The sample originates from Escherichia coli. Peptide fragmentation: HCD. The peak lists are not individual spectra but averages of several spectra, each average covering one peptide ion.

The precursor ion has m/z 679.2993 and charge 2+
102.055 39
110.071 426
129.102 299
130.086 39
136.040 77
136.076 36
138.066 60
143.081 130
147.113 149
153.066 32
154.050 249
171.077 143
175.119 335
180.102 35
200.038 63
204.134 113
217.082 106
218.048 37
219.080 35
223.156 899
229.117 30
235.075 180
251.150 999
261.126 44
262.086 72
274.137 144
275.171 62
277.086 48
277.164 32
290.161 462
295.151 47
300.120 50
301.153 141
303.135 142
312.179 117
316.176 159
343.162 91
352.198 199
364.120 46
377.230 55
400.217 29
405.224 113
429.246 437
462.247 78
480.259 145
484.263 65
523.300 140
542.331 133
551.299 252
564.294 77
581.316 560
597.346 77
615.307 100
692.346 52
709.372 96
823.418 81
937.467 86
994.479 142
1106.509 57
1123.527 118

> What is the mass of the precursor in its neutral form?
In daltons, 1356.584, from (m/z − 1.00728) × 2.

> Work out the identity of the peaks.
mz,ion
175.119,y(1) +R
312.179,y(2) +H
484.263,y(4) +TA
581.316,y(5) +P
709.372,y(6) +Q
823.418,y(7) +N
937.467,y(8) +N
994.479,y(9) +G
1123.527,y(10) +E
235.075,b(2) +SM(ox)
364.120,b(3) +E
295.151,y(2)-17
564.294,y(5)-17
692.346,y(6)-17
1106.509,y(10)-17
171.077,b(2)-64
300.120,b(3)-64
102.055,imm. E
110.071,imm. H

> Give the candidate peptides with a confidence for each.
SM(ox)EGNNQPTAHR
Probability correct: 99%

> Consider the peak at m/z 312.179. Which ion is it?
Assignment for m/z 312.179: y(2), i.e. the last 2 residues (HR), charge 1+.